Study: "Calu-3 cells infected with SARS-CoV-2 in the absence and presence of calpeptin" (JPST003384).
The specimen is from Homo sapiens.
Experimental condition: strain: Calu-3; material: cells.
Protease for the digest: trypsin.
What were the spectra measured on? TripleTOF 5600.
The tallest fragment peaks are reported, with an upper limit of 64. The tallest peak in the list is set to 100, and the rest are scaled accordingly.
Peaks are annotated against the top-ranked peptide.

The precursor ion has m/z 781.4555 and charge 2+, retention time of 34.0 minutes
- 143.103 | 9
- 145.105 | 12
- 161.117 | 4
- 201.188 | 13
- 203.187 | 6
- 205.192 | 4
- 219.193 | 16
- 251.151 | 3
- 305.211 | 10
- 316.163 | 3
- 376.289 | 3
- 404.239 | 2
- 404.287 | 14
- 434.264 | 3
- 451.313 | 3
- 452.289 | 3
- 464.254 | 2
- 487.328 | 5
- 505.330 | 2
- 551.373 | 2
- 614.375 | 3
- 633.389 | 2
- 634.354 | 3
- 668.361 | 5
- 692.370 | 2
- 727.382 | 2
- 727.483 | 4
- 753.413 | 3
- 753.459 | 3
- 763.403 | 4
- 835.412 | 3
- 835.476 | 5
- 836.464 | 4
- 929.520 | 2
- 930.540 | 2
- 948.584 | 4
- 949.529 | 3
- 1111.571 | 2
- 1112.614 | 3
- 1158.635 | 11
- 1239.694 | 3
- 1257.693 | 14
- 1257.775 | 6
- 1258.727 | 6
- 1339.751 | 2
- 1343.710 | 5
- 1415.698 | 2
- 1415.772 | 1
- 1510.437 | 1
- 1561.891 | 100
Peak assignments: b1 = 404.287, y7 = 1158.635, a1 = 376.289, y1 = 451.313, y2 = 614.375, b2 = 505.330, b3 = 633.389, y5 = 929.520
Leading candidate: [+304.2054]-VTQSDLYK[+304.2054]
Confidence: 90%
Other contenders: none
Elemental formula: C56[13C]14H116N16[15N]2O21 | Share of listed intensity explained: 12% | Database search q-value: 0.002 | From protein: Tumor protein D54 (TPD52L2, O43399) | Protein positions: 120-127 | Species: Homo sapiens | Measured neutral mass: 1560.896 Da